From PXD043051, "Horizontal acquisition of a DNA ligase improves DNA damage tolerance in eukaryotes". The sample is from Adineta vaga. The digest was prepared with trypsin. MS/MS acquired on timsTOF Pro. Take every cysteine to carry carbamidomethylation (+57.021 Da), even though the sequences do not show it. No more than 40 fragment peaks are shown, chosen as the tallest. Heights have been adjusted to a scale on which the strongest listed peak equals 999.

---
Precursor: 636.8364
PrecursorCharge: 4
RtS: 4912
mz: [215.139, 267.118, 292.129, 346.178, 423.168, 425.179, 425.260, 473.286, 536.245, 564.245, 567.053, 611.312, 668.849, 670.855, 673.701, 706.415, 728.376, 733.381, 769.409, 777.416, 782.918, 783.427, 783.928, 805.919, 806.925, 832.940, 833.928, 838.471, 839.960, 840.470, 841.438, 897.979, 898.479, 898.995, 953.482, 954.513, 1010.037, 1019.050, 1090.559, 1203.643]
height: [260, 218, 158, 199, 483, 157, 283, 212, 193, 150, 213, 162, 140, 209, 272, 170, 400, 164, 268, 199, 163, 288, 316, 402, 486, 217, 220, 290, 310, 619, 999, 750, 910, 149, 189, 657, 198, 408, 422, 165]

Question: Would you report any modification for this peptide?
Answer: No, none.

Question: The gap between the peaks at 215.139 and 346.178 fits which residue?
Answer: The step is 131.039; methionine (M) has residue mass 131.040 and matches it.

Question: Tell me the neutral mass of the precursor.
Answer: First m/z − 1.00728, then × 4: 2543.316 Da.

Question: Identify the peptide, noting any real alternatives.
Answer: TLMYQLLAGVNHLHDNWIIHR (prob. 99%)

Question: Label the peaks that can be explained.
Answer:
| m/z | ion |
|---|---|
| 425.260 | y3 |
| 838.471 | y6 |
| 953.482 | y7 |
| 1090.559 | y8 |
| 1203.643 | y9 |
| 670.855 | y10²⁺ |
| 777.416 | y12²⁺ |
| 805.919 | y13²⁺ |
| 841.438 | y14²⁺ |
| 897.979 | y15²⁺ |
| 954.513 | y16²⁺ |
| 215.139 | b2 |
| 346.178 | b3 |
| 832.940 | y14-NH3²⁺ |
| 1010.037 | y17-NH3²⁺ |
| 292.129 | internal-YQ |
| 423.168 | internal-MYQ |
| 898.479 | y15²⁺+i |

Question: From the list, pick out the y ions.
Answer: y3, y6, y7, y8, y9, y10, y12, y13, y14, y15 and y16.

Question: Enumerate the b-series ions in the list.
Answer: b2 and b3.

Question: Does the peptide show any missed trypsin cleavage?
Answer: None present.